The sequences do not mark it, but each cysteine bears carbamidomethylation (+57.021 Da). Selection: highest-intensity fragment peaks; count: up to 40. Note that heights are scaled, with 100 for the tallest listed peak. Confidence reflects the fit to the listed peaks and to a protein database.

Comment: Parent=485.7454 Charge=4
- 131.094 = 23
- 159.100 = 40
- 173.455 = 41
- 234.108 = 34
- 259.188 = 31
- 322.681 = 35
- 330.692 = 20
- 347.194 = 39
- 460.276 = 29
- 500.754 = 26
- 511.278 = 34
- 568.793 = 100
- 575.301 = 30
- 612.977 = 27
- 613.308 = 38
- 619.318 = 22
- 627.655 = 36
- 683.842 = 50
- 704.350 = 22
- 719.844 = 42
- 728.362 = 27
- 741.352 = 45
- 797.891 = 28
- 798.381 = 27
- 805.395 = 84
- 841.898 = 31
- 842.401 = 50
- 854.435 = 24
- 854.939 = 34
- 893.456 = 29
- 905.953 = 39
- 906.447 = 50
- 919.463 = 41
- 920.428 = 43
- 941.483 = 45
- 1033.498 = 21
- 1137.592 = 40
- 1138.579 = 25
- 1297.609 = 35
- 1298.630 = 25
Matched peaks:
* 131.094 = z1 +K
* 259.188 = z2 +K
* 322.681 = z5^2 +DNR
* 511.278 = z8^2 +LYT
* 568.793 = z9^2 +D
* 619.318 = z10^2 +T
* 683.842 = z11^2 +E
* 741.352 = z12^2 +D
* 797.891 = z13^2 +L
* 854.435 = z14^2 +I
* 612.977 = z15^3 +E
* 234.108 = c2 +SE
* 347.194 = c3 +I
* 460.276 = c4 +L
* 575.301 = c5 +D
* 704.350 = c6 +E
* 805.395 = c7 +T
* 920.428 = c8 +D
* 1033.498 = c9 +L
* 1297.609 = c11 +YT
* 841.898 = c14^2 +DNR
* 905.953 = c15^2 +K
* 1137.592 = z9+H
* 613.308 = z15^3 iso1
* 842.401 = c14^2 iso1
* 854.939 = z14^2 iso1
* 906.447 = c15^2 iso1
Hits:
  SEILDETDLYTDNRKK: 0.99
Modified residues: none | Error: -0.5 ppm | Explained intensity: 71%

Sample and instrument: Origin (species): Mus musculus. Recorded for this sample: run type: fraction series; strain: C57BL/6; material: hippocampus; extract: synaptosome fraction; treatment: DSSO cross-linking; fraction: SCX fraction 17. Cleavage enzyme: trypsin. MS/MS on LTQ Orbitrap Elite, fragmentation by ETD.